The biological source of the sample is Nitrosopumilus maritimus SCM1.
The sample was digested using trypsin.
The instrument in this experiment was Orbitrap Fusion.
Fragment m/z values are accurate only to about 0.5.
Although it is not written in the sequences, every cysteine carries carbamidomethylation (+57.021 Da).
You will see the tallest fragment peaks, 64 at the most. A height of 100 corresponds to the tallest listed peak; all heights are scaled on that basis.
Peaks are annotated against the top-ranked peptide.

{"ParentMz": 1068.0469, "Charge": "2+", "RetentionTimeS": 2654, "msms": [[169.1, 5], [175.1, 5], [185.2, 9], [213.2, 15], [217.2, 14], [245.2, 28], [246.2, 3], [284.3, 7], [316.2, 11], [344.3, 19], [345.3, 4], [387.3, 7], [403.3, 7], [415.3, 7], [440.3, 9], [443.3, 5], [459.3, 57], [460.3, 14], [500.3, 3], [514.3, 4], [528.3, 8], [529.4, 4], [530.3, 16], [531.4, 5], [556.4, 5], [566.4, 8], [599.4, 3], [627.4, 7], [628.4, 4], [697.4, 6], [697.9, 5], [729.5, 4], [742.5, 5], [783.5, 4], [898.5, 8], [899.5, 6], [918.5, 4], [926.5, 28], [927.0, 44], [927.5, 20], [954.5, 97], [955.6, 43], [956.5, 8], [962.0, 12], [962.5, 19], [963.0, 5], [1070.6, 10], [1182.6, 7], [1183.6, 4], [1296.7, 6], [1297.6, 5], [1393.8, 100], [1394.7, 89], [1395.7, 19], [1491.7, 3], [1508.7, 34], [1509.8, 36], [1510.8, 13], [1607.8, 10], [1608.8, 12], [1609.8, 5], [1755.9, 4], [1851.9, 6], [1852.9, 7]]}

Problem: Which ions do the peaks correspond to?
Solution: 175.1 (y1) | 403.3 (y3) | 566.4 (y4) | 729.5 (y5) | 954.5 (y7) | 1182.6 (y9) | 1296.7 (y10) | 1393.8 (y11) | 697.4 (y11(2+)) | 1508.7 (y12) | 1607.8 (y13) | 1851.9 (y15) | 926.5 (y15(2+)) | 962.0 (y16(2+)) | 213.2 (b2) | 284.3 (b3) | 528.3 (b5) | 627.4 (b6) | 742.5 (b7) | 1491.7 (y12-17) | 185.2 (a2) | 500.3 (a5) | 599.4 (a6) | 628.4 (b6 13C) | 955.6 (y7 13C) | 1183.6 (y9 13C) | 1297.6 (y10 13C) | 1394.7 (y11 13C) | 1509.8 (y12 13C) | 1608.8 (y13 13C) | 1852.9 (y15 13C)

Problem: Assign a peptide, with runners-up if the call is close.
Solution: {"VLAPFVDPNLDPQYYVER": 0.99}

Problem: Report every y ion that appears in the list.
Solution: y1, y3, y4, y5, y7, y9, y10, y11, y12, y13, y15 and y16.

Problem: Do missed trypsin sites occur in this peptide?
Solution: No missed sites.

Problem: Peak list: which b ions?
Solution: b2, b3, b5, b6 and b7.